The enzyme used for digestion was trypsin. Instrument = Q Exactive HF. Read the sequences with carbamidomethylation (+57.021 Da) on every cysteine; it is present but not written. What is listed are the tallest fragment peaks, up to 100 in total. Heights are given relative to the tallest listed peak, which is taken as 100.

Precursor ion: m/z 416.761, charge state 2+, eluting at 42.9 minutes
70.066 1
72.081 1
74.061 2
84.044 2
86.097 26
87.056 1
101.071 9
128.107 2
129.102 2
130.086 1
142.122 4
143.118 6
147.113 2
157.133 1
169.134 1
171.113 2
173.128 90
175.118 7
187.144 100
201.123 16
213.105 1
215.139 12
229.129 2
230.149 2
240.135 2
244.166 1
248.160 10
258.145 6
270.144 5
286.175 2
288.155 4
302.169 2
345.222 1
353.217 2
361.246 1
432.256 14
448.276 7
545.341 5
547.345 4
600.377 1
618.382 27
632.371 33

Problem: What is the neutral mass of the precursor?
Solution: Subtract 1.00728 from the m/z and multiply the result by 2: 831.507 Da.

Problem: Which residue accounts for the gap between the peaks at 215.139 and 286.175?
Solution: Measured gap 71.036 versus residue mass 71.037: a match to alanine (A).

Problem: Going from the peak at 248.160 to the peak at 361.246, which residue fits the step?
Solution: The gap amounts to 113.086; the matching residue is leucine or isoleucine (L/I) at residue mass 113.084.

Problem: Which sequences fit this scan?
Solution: TIAVSLTK (confidence 99%)

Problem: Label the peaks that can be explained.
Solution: 72.081 [Imm-V]; 74.061 [a1]; 86.097 [Imm-L/I]; 129.102 [y1-H2O]; 130.086 [y1-NH3]; 143.118 [AV-CO internal]; 147.113 [y1]; 171.113 [AV internal]; 173.128 [SL-CO internal]; 187.144 [a2]; 201.123 [SL internal]; 215.139 [b2]; 230.149 [y2-H2O]; 240.135 [AVS-H2O internal]; 248.160 [y2]; 258.145 [AVS internal]; 286.175 [b3]; 302.169 [SLT internal]; 361.246 [y3]; 448.276 [y4]; 547.345 [y5]; 600.377 [y6-H2O]; 618.382 [y6]

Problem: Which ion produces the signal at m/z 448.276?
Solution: m/z 448.276, ion y4, the last 4 residues (SLTK), charge 1+.

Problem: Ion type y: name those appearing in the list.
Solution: y1, y2, y3, y4, y5 and y6.

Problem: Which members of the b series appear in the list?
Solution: b2 and b3.